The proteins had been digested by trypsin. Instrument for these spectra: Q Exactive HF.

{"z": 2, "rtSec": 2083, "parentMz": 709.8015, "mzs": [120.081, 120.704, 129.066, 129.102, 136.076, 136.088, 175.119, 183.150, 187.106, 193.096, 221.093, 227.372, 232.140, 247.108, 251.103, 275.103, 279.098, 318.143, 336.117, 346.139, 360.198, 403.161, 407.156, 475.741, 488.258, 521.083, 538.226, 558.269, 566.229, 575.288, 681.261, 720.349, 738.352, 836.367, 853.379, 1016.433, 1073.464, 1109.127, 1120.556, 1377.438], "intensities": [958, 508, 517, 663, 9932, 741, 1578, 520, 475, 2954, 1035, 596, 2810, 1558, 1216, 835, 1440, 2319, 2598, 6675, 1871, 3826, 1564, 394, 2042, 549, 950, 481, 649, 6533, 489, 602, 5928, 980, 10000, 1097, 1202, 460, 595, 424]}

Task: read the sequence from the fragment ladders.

A precursor at m/z 709.8015 with charge 2+ means a neutral mass of 1417.588 Da.

y ladder as read from the C-terminus, with water plus a proton (19.018) as the base:
y1 175.119: +156.101 = R
y2 232.140: +57.021 = G
y3 360.198: +128.058 = Q
y4 488.258: +128.060 = Q
y5 575.288: +87.030 = S
y6 738.352: +163.064 = Y
y7 853.379: +115.027 = D
y8 1016.433: +163.054 = Y
y9 1073.464: +57.031 = G
Last y ion to whole peptide (MH+): 345.13 = an open gap

The b series goes from the N-terminus, and its starting value is a proton (1.007):
b 275.103: +274.096 = an open gap
b 346.139: +71.036 = A
b 403.161: +57.022 = G
b 566.229: +163.068 = Y

That gives [274.096 Da]AGYDYSQQGR; these steps do not settle the rest.

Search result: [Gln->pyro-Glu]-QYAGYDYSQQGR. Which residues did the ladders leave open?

274.096: [Gln->pyro-Glu]-QY, 274.095 by calculation
Peptide mass: 1417.590 Da (calculated).

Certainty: firm, 99%
Peak annotations: 129.066 [AG internal], 136.076 [immonium Y], 175.119 [y1], 193.096 [GY-28 internal], 221.093 [GY internal], 232.140 [y2], 247.108 [a2], 251.103 [YS internal], 275.103 [b2], 279.098 [YD internal], 318.143 [a3], 336.117 [GYD internal], 346.139 [b3], 360.198 [y3], 403.161 [b4], 407.156 [AGYD internal], 488.258 [y4], 538.226 [a5], 558.269 [y5-17], 566.229 [b5], 575.288 [y5], 720.349 [y6-18], 738.352 [y6], 853.379 [y7], 1016.433 [y8], 1073.464 [y9]